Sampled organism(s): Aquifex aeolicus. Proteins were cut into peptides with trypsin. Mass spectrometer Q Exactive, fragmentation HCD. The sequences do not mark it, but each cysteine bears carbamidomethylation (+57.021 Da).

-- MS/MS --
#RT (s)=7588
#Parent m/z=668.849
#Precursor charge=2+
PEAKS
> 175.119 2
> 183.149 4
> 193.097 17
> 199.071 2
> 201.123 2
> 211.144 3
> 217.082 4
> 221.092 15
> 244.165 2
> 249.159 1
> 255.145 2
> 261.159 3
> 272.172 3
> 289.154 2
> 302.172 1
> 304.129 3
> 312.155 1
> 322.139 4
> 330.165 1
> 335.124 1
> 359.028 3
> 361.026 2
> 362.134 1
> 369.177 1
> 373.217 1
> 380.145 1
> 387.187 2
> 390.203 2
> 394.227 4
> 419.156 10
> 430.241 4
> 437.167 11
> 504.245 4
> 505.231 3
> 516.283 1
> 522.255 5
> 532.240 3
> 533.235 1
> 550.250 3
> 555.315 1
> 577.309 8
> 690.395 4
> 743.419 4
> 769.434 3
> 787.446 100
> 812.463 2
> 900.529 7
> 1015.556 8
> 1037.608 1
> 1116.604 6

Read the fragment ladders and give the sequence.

The precursor's neutral mass is 1335.683 Da, given m/z 668.849 and charge 2+.

Series: y; read from: C-terminus; start: water plus a proton (19.018):
y1 175.119: +156.101 = R
y2 272.172: +97.053 = P
y3 373.217: +101.045 = T
y4 430.241: +57.024 = G
y5 577.309: +147.068 = F
y6 690.395: +113.086 = L/I
y7 787.446: +97.051 = P
y8 900.529: +113.083 = L/I
y9 1015.556: +115.027 = D
y10 1116.604: +101.048 = T
Remainder from the last y ion to MH+: 220.09 = possibly G + Y (order not shown)

b series, N-terminal residue first, counted from a proton (1.007):
b2 221.092: +220.085 = possibly G + Y (order not shown)
b3 322.139: +101.047 = T
b4 437.167: +115.028 = D
b5 550.250: +113.083 = L/I

Sequence with mass gaps: <220.085>TDLPLFGTPR. Read L as L or I.

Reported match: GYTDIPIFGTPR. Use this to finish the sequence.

Gap 220.085 -> GY (220.085)
Whole peptide: calculated 1335.682 Da, measured 1335.683.

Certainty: 99%
Fragment matches: 787.45 -> y7; 193.10 -> a2; 221.09 -> b2; 437.17 -> b4; 419.16 -> b4-H2O; 577.31 -> y5; 1015.56 -> y9; 900.53 -> y8; 1116.60 -> y10; 522.26 -> a5; 322.14 -> b3; 394.23 -> y7^2; 430.24 -> y4; 217.08 -> TD internal; 183.15 -> IP-CO internal; 690.40 -> y6; 532.24 -> b5-H2O; 769.43 -> y7-H2O; 272.17 -> y2; 304.13 -> b3-H2O; 211.14 -> IP internal; 550.25 -> b5; 261.16 -> IF internal; 199.07 -> TD-H2O internal; 255.15 -> y2-NH3; 175.12 -> y1; 380.15 -> YTD internal; 516.28 -> PIFGT internal; 312.16 -> TDI-H2O internal; 330.17 -> TDI internal; 362.13 -> YTD-H2O internal; 373.22 -> y3